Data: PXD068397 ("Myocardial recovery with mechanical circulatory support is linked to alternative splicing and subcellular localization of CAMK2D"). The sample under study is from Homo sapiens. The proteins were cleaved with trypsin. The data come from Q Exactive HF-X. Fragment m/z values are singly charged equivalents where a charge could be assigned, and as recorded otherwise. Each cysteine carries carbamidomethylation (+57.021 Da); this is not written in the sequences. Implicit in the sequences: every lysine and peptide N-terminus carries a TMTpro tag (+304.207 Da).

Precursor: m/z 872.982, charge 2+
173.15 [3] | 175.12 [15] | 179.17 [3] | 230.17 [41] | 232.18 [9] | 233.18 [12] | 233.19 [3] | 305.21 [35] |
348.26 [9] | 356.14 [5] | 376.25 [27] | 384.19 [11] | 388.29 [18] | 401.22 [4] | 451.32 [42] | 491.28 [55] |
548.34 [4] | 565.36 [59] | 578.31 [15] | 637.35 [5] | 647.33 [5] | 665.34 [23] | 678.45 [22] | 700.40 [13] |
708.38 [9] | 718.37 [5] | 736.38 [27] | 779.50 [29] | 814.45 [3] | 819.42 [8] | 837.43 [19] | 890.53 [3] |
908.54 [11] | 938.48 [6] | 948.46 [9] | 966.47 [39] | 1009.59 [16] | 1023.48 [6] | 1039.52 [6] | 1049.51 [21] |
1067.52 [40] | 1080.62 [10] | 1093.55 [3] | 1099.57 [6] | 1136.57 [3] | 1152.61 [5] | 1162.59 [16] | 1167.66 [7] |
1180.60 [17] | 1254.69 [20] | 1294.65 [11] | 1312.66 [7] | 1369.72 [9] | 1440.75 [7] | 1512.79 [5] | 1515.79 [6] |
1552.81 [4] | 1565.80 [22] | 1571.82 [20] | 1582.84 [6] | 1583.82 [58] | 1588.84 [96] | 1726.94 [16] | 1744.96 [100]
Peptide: AN(+0.98)SSATETINK
Confidence: 99%
Runners-up: n/a
Theoretical neutral mass: 1743.9500 Da
Matched intensity: 65%
Bond coverage: 10 of 10
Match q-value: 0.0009
Stretches of unproven order: none
Identified fragments:
173.15 [3] <unassigned> | 175.12 [15] <unassigned> | 179.17 [3] <unassigned> | 230.17 [41] <unassigned> | 232.18 [9] <unassigned> | 233.18 [12] <unassigned> | 233.19 [3] <unassigned> | 305.21 [35] <whole tag> |
348.26 [9] <a1> | 356.14 [5] <unassigned> | 376.25 [27] <b1> | 384.19 [11] <unassigned> | 388.29 [18] <unassigned> | 401.22 [4] <unassigned> | 451.32 [42] <y1> | 491.28 [55] <b2> |
548.34 [4] <y2-NH3> | 565.36 [59] <y2> | 578.31 [15] <b3> | 637.35 [5] <a4> | 647.33 [5] <b4-H2O> | 665.34 [23] <b4> | 678.45 [22] <y3> | 700.40 [13] <unassigned> |
708.38 [9] <a5> | 718.37 [5] <b5-H2O> | 736.38 [27] <b5> | 779.50 [29] <y4> | 814.45 [3] <unassigned> | 819.42 [8] <b6-H2O> | 837.43 [19] <b6> | 890.53 [3] <y5-H2O> |
908.54 [11] <y5> | 938.48 [6] <a7> | 948.46 [9] <b7-H2O> | 966.47 [39] <b7> | 1009.59 [16] <y6> | 1023.48 [6] <unassigned> | 1039.52 [6] <a8> | 1049.51 [21] <b8-H2O> |
1067.52 [40] <b8> | 1080.62 [10] <y7> | 1093.55 [3] <unassigned> | 1099.57 [6] <unassigned> | 1136.57 [3] <unassigned> | 1152.61 [5] <a9> | 1162.59 [16] <b9-H2O> | 1167.66 [7] <y8> |
1180.60 [17] <b9> | 1254.69 [20] <y9> | 1294.65 [11] <b10> | 1312.66 [7] <unassigned> | 1369.72 [9] <y10> | 1440.75 [7] <unassigned> | 1512.79 [5] <unassigned> | 1515.79 [6] <unassigned> |
1552.81 [4] <unassigned> | 1565.80 [22] <unassigned> | 1571.82 [20] <unassigned> | 1582.84 [6] <unassigned> | 1583.82 [58] <unassigned> | 1588.84 [96] <unassigned> | 1726.94 [16] <unassigned> | 1744.96 [100] <parent>